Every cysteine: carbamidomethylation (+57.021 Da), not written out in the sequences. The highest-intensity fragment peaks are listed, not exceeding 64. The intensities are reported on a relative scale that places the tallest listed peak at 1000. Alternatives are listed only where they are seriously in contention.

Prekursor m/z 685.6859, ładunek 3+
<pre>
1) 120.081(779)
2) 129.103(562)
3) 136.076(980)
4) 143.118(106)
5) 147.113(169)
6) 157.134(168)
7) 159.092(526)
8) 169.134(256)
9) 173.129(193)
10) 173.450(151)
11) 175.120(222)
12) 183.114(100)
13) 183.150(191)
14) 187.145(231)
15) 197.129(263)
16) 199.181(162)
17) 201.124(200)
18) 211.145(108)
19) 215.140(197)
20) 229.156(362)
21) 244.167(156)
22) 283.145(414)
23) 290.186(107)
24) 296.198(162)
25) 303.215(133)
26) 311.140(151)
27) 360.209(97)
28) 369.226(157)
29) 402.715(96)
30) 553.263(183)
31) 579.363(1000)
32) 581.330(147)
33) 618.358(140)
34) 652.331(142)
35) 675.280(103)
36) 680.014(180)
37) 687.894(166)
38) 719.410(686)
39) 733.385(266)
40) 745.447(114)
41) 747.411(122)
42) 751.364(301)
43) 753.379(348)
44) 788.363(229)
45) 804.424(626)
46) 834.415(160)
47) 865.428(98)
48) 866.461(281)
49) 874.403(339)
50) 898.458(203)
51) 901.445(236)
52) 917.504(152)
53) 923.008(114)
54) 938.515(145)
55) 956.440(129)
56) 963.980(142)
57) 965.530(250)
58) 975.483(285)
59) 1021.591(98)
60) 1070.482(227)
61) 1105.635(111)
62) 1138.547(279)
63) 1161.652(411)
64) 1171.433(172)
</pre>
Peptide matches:
1) KMSLSEIADYIADSVEKR: confident
Molecular formula: C88H147N23O31S
Theoretical neutral mass: 2054.0354 Da
Matched intensity: 23%
Bonds covered: 9 of 17
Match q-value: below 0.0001
Precursor neutral mass: 2054.036 Da
Order taken from the database: S3-D9, S14-E16
Matched peaks: {"y1 +R": 175.120, "y2 +K": 303.215, "y5 +SVE": 618.358, "y6 +D": 733.385, "y7 +A": 804.424, "y7(2+)": 402.715, "y8 +I": 917.504, "y16(2+)": 898.458, "y17(2+) +M": 963.980, "b9": 975.483, "b10 +Y": 1138.547, "p-NH3(3+)": 680.014, "imm(Y)": 136.076}

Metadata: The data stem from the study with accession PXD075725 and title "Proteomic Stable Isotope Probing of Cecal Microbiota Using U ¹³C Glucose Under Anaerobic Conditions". The sample: organism: mouse cecal microbiota; treatment: 100% U-13C glucose labelling; medium: deoxygenated M9 medium with 0.3 g/L sodium thioglycolate; setting: anaerobic incubation. enzyme=trypsin. Mass spectrometer Orbitrap Fusion Lumos, fragmentation HCD.